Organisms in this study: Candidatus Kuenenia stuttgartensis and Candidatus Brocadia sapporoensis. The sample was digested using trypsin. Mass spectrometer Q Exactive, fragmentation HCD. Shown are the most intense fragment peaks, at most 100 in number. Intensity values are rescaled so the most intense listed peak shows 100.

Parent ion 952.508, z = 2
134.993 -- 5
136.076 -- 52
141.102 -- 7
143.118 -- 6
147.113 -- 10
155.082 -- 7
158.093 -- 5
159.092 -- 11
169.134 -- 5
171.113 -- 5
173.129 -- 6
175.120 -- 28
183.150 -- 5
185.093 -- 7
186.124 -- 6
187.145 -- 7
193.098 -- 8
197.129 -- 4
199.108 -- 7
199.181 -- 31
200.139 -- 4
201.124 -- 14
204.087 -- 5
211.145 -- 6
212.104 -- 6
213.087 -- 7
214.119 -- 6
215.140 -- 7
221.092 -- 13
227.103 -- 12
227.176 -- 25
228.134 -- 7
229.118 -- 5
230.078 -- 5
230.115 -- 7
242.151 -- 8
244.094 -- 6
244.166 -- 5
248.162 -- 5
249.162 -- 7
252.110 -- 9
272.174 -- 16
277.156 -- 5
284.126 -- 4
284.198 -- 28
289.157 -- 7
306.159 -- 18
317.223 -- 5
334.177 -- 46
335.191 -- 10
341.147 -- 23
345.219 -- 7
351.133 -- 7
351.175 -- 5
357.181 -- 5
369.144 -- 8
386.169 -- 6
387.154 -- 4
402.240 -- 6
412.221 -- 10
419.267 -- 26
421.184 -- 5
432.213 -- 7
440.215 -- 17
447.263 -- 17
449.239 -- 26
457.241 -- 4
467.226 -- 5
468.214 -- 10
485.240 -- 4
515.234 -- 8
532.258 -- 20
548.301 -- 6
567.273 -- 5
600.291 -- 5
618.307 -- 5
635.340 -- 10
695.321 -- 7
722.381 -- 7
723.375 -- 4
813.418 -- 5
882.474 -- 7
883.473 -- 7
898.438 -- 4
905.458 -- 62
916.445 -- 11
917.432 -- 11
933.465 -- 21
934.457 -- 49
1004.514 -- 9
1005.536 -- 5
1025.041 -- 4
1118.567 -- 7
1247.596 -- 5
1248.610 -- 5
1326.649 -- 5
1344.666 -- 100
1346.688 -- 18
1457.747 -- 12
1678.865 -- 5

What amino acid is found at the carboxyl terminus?
R (arginine).

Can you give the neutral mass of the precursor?
1903.001 Da. Working: subtract the proton mass 1.00728 from the m/z, then multiply by 2.

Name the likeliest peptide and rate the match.
LIGYLPENVPLYPEMR (prob. 0.99)

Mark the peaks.
1344.666 y11, 905.458 y7, 136.076 imm Y, 334.177 int(IGY), 199.181 a2, 175.120 y1, 284.198 b3, 419.267 a4, 227.176 b2, 341.147 int(PEN), 532.258 y4, 306.159 y2, 440.215 int(PENV), 447.263 b4, 1457.747 y12, 515.234 y4-NH3, 695.321 y5, 883.473 b8-H2O isotope, 882.474 b8-H2O, 1118.567 y9, 158.093 y1-NH3, 1326.649 y11-H2O

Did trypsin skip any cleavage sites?
It has none.

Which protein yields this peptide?
Putative ABC-type transport system (ATPase component) (KsCSTR_20420, Q1Q2T1, Kuenenia stuttgartiensis), residues 75 to 90.

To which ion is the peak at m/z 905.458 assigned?
The signal at m/z 905.458 is annotated y7: the last 7 residues (PLYPEMR), charge 1+.